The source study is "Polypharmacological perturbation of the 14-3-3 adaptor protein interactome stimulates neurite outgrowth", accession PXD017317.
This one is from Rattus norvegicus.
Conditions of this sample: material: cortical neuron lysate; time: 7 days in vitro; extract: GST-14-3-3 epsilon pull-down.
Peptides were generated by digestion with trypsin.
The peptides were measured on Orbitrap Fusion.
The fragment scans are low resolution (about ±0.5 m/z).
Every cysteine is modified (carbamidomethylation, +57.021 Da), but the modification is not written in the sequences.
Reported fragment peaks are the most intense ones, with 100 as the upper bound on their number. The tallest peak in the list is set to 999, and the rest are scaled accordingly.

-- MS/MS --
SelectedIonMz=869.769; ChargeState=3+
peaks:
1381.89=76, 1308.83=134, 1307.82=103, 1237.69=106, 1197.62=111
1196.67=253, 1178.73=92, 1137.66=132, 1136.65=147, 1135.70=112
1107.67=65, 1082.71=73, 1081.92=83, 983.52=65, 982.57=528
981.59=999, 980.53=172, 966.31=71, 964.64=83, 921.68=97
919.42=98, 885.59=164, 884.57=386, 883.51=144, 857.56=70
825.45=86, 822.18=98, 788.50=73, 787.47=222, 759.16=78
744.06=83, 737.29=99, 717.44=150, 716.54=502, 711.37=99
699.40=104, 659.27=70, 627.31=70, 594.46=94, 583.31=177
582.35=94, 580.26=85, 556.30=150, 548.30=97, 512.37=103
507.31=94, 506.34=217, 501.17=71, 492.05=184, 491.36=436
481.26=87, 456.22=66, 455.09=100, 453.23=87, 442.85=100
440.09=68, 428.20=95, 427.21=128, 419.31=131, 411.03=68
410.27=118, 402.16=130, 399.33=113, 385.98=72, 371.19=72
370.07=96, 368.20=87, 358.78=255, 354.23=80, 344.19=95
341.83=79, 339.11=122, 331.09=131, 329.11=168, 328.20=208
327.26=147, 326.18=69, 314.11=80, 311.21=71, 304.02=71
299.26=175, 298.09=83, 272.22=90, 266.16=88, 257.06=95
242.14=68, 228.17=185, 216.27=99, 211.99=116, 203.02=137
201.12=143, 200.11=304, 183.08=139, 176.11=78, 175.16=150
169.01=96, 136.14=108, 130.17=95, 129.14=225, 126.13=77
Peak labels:
175.16: y1
419.31: y3
506.34: y4
716.54: y6
358.78: y6^2
787.47: y7
884.57: y8
981.59: y9
491.36: y9^2
1196.67: y12
1381.89: y14
200.11: b2
328.20: b3
427.21: b4
627.31: b6
883.51: b8
699.40: y6-NH3
183.08: b2-NH3
311.21: b3-NH3
410.27: b4-NH3
481.26: b5-NH3
507.31: y4+i
717.44: y6+i
788.50: y7+i
885.59: y8+i
982.57: y9+i
1197.62: y12+i
Proposed peptides:
  AQQVAEQQSQQGQGGTPPAPLSPFR	99%
Chemical formula: C111H175N35O38; Cleavages seen: 14 of 24; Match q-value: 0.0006; Protein's organism: Rattus norvegicus; Precursor neutral mass: 2606.285 Da; Order not shown by the fragments: A1-Q2, A5-E6, S9-Q11, G12-Q13, G14-T16, P20-L21, P23-F24